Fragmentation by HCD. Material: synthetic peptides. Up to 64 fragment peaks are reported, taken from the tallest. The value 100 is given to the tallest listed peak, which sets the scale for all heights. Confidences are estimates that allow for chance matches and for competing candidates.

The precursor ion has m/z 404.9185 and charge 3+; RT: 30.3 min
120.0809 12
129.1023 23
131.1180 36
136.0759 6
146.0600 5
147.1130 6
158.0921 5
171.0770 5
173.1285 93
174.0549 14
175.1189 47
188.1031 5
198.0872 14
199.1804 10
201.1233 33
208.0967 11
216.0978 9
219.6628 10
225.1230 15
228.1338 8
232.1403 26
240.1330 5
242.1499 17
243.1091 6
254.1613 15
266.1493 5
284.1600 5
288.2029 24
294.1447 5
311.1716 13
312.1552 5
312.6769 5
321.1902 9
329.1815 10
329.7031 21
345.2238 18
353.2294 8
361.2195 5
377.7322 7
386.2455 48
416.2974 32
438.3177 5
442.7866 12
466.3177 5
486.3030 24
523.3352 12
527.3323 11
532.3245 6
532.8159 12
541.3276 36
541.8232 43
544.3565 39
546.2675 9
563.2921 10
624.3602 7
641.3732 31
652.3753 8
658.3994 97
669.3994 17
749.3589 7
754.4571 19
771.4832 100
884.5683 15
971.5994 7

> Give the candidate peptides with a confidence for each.
IQSILNQKIR
ID confidence: secure, 99%

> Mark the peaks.
158.09	y1-NH3
173.13	int(SI-CO)
175.12	y1
188.10	int(QS-CO)
198.09	int(QS-H2O)
201.12	int(SI)
216.10	int(QS)
225.12	b2-NH3
228.13	int(LN)
242.15	b2
243.11	int(NQ)
288.20	y2
311.17	b3-H2O
312.16	b3-NH3
321.19	y5-NH3²⁺
329.18	b3
329.70	y5²⁺
377.73	y6-NH3²⁺
386.25	y6²⁺
416.30	y3
442.79	y7²⁺
486.30	y8²⁺
527.33	y4-NH3
541.33	y9-H2O²⁺
541.82	y9-NH3²⁺
544.36	y4
641.37	y5-NH3
658.40	y5
669.40	b6
754.46	y6-NH3
771.48	y6
884.57	y7
971.60	y8

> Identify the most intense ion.
Ion y6 is the peak at m/z 771.4832: the last 6 residues (LNQKIR), charge 1+.